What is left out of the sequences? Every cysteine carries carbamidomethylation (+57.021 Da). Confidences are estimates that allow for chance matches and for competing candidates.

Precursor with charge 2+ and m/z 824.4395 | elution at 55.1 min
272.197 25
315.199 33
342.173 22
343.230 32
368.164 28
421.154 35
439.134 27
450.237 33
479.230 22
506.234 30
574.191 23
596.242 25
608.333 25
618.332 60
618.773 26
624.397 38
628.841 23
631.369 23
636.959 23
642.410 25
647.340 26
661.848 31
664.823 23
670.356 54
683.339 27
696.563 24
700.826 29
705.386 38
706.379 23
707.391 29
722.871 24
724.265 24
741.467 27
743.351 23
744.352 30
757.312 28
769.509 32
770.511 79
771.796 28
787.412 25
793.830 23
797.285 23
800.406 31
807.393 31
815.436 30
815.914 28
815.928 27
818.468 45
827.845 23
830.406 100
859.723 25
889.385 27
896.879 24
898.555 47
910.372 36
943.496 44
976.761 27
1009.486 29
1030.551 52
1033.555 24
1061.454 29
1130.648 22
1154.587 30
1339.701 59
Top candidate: SFLNRPDLPNLAYK [probable]
PTMs: none; Mass error: -8.2 ppm; Cleavages seen: 6 of 13; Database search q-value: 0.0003; Neutral mass: 1646.864 Da
Peaks accounted for: 830.406 b7, 618.332 b5, 1030.551 y9, 818.468 y7, 943.496 b8, 705.386 y6, 815.436 p-H2O(2+), 1154.587 b10, 707.391 y12(2+), 815.928 p-NH3(2+), 608.333 y5

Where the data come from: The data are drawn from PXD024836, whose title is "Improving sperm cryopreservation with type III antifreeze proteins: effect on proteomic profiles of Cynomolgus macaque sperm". Sample details: organism: Macaca fascicularis; material: sperm. Protease used: trypsin. Data acquired on timsTOF Pro.